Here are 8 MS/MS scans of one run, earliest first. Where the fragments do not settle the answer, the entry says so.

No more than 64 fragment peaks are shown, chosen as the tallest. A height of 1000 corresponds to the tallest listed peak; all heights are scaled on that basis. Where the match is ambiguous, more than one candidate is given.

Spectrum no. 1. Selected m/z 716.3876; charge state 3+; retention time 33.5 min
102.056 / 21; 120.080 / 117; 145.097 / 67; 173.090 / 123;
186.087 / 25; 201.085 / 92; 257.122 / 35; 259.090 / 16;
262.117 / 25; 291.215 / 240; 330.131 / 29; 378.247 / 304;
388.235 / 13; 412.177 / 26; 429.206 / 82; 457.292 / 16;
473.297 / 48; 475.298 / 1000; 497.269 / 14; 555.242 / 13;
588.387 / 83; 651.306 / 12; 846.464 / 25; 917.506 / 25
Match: not identified

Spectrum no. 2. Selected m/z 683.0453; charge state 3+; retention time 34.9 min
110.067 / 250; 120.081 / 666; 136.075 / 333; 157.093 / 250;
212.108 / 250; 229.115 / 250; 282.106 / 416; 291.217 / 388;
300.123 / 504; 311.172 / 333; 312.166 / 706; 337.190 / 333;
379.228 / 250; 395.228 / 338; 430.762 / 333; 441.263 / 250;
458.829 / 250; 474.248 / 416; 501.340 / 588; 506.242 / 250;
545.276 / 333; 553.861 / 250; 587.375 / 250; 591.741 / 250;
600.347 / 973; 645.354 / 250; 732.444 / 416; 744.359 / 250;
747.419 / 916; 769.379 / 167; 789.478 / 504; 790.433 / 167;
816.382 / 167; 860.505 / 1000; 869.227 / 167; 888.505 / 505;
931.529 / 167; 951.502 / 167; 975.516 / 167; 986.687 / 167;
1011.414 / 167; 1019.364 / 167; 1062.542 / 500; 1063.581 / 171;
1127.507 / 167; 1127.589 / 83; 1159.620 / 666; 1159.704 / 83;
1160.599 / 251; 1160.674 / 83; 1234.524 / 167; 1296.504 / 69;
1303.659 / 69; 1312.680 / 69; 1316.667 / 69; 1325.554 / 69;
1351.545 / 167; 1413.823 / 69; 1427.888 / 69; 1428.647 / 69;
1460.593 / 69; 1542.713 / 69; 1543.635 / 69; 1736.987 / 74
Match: (itraq4)-K(itraq4)EWGVPSDLFGTLPGR (secure)
Fragment ions: {"860.505": "y8", "600.347": "y6", "747.419": "y7", "312.166": "y3-NH3", "120.081": "immonium F", "1159.620": "y11", "888.505": "b5", "300.123": "int PSD", "789.478": "b4", "1062.542": "y10", "282.106": "int PSD-H2O", "732.444": "b3", "395.228": "b4^2", "430.762": "y8^2", "229.115": "int DL", "975.516": "y9"}

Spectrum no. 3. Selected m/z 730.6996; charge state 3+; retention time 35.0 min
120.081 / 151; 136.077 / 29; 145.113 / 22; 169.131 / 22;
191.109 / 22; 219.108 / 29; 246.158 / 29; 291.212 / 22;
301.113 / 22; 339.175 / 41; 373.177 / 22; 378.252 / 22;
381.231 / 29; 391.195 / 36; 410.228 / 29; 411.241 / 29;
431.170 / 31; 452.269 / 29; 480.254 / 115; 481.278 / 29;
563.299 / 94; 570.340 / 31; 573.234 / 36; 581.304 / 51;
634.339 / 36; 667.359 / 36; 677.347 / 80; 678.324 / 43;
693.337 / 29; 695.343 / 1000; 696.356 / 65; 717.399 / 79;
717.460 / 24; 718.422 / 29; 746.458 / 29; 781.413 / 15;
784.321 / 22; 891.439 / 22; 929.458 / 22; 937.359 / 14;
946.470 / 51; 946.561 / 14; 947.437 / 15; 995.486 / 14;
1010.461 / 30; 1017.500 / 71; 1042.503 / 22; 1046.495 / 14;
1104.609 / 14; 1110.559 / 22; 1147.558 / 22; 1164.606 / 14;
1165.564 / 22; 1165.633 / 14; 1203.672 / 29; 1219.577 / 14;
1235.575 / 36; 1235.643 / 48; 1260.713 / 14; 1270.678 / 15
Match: (itraq4)-TYATNPVAFANDFAAAM(ox)VR (secure)
Fragment ions: {"695.343": "b5", "120.081": "immonium F", "480.254": "b3", "563.299": "y5", "677.347": "b5-H2O", "717.399": "y7-CH4SO", "1017.500": "y10-CH4SO", "696.356": "b5 isotope", "946.470": "y9-CH4SO", "581.304": "b4", "678.324": "b5-NH3", "634.339": "y6", "391.195": "y7^2", "667.359": "a5", "570.340": "y6-CH4SO", "1010.461": "y9", "219.108": "int AF", "136.077": "immonium Y", "246.158": "b1", "381.231": "a2", "452.269": "a3", "301.113": "int AND", "891.439": "b7", "781.413": "y7"}

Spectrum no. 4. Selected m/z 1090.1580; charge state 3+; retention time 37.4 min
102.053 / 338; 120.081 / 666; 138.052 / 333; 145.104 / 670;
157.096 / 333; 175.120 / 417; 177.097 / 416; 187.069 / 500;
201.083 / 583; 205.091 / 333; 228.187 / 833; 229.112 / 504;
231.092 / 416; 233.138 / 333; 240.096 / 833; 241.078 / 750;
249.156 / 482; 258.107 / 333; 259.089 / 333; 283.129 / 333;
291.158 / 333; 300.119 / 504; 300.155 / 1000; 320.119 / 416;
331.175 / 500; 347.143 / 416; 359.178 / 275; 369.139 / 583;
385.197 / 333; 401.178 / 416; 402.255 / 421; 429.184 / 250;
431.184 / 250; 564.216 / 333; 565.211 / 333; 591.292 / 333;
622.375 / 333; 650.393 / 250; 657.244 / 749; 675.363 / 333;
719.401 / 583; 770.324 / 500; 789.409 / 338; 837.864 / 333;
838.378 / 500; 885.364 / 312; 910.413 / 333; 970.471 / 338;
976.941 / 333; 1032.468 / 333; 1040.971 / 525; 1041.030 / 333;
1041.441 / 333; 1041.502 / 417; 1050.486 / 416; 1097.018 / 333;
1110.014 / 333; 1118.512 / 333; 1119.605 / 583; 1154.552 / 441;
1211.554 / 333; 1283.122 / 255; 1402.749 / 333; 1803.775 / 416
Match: unidentified

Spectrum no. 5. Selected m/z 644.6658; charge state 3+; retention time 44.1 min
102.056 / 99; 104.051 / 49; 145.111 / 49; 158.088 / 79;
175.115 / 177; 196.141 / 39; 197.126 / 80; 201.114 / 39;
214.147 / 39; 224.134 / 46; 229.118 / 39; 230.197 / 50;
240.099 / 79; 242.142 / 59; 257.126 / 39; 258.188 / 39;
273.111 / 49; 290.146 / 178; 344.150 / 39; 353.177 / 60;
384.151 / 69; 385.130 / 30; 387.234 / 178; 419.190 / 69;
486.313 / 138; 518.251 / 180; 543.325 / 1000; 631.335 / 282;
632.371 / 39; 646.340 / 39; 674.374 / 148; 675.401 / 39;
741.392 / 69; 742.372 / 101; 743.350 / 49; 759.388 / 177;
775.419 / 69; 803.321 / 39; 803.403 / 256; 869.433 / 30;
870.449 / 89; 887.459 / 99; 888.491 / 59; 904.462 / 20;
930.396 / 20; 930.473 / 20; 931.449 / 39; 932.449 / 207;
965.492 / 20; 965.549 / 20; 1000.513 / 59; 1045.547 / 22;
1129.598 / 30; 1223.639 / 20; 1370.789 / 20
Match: (itraq4)-LEVGMEELQQIVEDR (secure)
Fragment ions: {"543.325": "b4", "631.335": "y5", "803.403": "b6", "932.449": "b7", "518.251": "y4", "290.146": "y2", "387.234": "b2", "175.115": "y1", "759.388": "y6", "674.374": "b5", "486.313": "b3", "742.372": "y6-NH3", "887.459": "y7", "102.056": "immonium E", "870.449": "y7-NH3", "158.088": "y1-NH3", "419.190": "y3", "741.392": "y6-H2O", "775.419": "a6", "1000.513": "y8", "230.197": "a1", "104.051": "immonium M", "145.111": "tag ion", "273.111": "y2-NH3", "229.118": "int EV", "257.126": "int QQ", "258.188": "b1", "344.150": "int VED", "869.433": "y7-H2O", "1129.598": "y9", "1045.547": "b8", "904.462": "a7"}

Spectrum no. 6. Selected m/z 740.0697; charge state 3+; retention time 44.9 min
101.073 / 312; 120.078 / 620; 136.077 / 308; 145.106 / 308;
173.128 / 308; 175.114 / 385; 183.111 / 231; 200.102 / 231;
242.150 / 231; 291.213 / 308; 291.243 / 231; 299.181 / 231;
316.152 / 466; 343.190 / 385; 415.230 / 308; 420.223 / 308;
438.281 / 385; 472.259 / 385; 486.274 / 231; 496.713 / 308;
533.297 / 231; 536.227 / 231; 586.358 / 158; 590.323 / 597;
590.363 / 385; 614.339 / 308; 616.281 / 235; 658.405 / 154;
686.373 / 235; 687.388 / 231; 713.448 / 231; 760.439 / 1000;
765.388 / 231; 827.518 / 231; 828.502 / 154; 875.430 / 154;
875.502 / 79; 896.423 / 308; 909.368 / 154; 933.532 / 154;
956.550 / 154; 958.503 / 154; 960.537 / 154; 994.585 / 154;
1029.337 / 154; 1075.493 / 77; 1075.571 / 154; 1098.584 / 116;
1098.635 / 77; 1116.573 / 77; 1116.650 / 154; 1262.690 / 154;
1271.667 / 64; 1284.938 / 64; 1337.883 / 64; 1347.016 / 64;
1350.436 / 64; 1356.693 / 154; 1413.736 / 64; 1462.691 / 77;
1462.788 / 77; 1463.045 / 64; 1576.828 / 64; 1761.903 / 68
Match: (itraq4)-RVDVVDGAVHVNAGPREQR (favoured)
Fragment ions: {"175.114": "y1", "343.190": "y5^2", "101.073": "immonium Q", "299.181": "b4-NH3^2", "687.388": "y13-NH3^2", "713.448": "b5", "828.502": "b6", "956.550": "b8", "958.503": "b17^2", "1262.690": "y11"}

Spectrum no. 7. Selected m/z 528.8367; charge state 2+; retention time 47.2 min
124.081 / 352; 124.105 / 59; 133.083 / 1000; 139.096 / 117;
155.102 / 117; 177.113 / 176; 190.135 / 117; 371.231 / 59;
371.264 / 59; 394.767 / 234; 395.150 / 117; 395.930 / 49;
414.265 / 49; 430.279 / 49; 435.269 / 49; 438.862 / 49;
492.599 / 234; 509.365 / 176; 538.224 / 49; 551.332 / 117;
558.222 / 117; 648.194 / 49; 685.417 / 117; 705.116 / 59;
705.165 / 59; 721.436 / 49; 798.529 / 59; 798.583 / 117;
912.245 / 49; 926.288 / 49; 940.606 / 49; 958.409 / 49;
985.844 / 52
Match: unassigned

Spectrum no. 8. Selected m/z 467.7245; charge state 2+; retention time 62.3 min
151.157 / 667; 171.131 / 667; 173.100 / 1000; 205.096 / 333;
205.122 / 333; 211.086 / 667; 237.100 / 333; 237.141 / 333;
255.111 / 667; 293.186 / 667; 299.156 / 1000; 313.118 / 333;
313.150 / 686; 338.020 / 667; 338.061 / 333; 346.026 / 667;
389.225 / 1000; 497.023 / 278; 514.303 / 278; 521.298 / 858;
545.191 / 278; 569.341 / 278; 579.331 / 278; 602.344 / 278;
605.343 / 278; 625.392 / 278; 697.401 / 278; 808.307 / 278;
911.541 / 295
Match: unknown

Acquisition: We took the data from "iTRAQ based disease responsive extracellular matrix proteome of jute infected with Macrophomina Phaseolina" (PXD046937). The biological source of the sample is Corchorus olitorius. Experimental condition: run type: fraction series; material: seedling extracellular matrix; extract: CaCl2-extracted cell wall proteins; itraq mix: uninfected control (114), Macrophomina phaseolina infected 24 h (115), 48 h (116), 96 h (117); fraction: SCX fraction 5. The proteins were cleaved with trypsin. The instrument in this experiment was TripleTOF 6600.